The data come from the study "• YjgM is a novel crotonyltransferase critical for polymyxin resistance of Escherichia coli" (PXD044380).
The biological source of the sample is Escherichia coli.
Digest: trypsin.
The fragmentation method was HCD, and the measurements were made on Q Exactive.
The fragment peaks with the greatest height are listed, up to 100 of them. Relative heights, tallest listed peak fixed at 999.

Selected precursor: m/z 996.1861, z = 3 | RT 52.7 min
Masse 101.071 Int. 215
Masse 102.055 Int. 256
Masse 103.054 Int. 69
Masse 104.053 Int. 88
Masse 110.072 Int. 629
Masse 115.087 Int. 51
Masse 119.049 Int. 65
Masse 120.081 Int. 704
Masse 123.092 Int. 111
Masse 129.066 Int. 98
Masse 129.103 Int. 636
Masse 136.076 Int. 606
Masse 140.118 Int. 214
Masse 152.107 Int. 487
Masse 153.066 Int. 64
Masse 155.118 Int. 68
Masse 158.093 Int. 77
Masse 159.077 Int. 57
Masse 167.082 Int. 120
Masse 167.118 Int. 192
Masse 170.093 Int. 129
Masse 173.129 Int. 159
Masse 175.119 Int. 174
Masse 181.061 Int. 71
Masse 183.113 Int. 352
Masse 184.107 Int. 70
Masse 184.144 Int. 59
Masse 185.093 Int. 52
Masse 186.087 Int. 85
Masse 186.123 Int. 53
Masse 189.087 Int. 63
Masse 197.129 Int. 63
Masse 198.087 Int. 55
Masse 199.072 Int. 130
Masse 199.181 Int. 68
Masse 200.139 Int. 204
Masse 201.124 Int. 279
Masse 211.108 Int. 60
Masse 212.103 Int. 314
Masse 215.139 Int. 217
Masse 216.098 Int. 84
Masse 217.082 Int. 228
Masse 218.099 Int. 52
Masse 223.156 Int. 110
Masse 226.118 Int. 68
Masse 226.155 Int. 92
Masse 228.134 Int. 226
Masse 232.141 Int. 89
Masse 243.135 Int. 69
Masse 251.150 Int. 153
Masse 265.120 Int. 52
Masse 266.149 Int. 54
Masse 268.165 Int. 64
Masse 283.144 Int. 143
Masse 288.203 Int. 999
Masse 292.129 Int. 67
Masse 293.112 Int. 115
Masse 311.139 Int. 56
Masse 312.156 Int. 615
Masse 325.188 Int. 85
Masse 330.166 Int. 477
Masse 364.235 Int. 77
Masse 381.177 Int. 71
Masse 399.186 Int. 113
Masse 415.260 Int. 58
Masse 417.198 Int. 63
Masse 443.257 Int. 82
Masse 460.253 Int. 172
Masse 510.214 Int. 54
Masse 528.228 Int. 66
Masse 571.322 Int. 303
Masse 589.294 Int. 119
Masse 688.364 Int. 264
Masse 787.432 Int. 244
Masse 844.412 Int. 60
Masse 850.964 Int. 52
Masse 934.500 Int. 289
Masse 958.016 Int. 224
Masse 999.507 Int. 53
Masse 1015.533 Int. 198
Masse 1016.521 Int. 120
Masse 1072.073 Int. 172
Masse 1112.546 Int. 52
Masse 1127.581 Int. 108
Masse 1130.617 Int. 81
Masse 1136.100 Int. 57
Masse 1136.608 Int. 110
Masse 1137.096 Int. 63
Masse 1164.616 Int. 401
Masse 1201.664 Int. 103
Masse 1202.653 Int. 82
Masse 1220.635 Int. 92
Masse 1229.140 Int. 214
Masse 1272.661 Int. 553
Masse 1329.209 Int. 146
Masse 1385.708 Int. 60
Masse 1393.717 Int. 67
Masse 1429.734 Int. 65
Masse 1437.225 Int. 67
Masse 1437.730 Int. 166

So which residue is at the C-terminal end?
Arginine (R).

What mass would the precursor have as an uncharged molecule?
Subtract 1.00728 from the m/z and multiply the result by 3: 2985.536 Da.

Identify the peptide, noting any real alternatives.
1. ISELSEGQIDTLRDEVAK(cr)FVVEGDLR, 99%

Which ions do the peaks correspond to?
m/z 101.071: Q immonium
m/z 102.055: E immonium
m/z 120.081: F immonium
m/z 158.093: y1-NH3
m/z 173.129: a2
m/z 175.119: y1
m/z 183.113: b2-H2O
m/z 186.087: internal GQ
m/z 189.087: internal SE-CO
m/z 197.129: internal TL-H2O
m/z 199.072: internal SE-H2O
m/z 201.124: b2
m/z 215.139: internal TL
m/z 217.082: internal SE
m/z 243.135: internal EL
m/z 268.165: internal AK(cr)
m/z 288.203: y2
m/z 312.156: b3-H2O
m/z 330.166: b3
m/z 417.198: internal SELS
m/z 443.257: b4
m/z 460.253: y4
m/z 589.294: y5
m/z 688.364: y6
m/z 787.432: y7
m/z 844.412: b8
m/z 850.964: y14 2+
m/z 934.500: y8
m/z 958.016: y16 2+
m/z 1015.533: y17 2+
m/z 1072.073: y18 2+
m/z 1127.581: y19-NH3 2+
m/z 1130.617: y9
m/z 1136.100: y19 2+
m/z 1136.608: y19 2+ M+1
m/z 1164.616: y20 2+
m/z 1201.664: y10
m/z 1220.635: y21-NH3 2+
m/z 1229.140: y21 2+
m/z 1272.661: y22 2+
m/z 1329.209: y23 2+
m/z 1393.717: y24 2+
m/z 1437.225: y25 2+
m/z 1437.730: y25 2+ M+1

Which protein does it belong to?
Small ribosomal subunit protein uS13 (rpsM, P0A7T1), residues 45 to 70.

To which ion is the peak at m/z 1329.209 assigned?
What appears at m/z 1329.209 is y23 2+, namely the last 23 residues (LSEGQIDTLRDEVAKFVVEGDLR), charge 2+.